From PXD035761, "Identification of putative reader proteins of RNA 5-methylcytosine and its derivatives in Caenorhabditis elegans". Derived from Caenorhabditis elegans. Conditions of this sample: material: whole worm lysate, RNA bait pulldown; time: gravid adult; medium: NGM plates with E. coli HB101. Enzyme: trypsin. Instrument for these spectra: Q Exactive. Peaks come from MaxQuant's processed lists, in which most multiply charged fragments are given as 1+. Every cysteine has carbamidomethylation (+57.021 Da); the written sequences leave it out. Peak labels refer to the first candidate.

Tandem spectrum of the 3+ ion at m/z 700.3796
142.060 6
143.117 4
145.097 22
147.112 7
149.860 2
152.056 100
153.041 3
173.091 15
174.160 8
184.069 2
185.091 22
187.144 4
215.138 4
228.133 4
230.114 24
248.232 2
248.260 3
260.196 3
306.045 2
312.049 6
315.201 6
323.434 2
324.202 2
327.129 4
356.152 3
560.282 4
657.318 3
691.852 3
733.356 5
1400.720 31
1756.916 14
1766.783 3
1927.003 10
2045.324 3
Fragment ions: [(147.11, "y1 +K"), (260.20, "y2 +L"), (187.14, "y3^2 +I"), (1756.92, "y17"), (1927.00, "y19 +GI"), (173.09, "b2 +TA"), (230.11, "b3 +G"), (1400.72, "b15"), (691.85, "b15-18^2"), (145.10, "a2"), (327.13, "internal-PND")]
Possible peptides: {"TAGIALGHVGHSADLPNDILK": "good"}
Monoisotopic mass: 2098.1171 Da | Precursor error: -0.1 ppm | Source protein: TOG domain-containing protein (gcn-1, B3CJ34) | Species: Caenorhabditis elegans | Residues the ladder does not order: T1-A2, A5-L15, P16-D18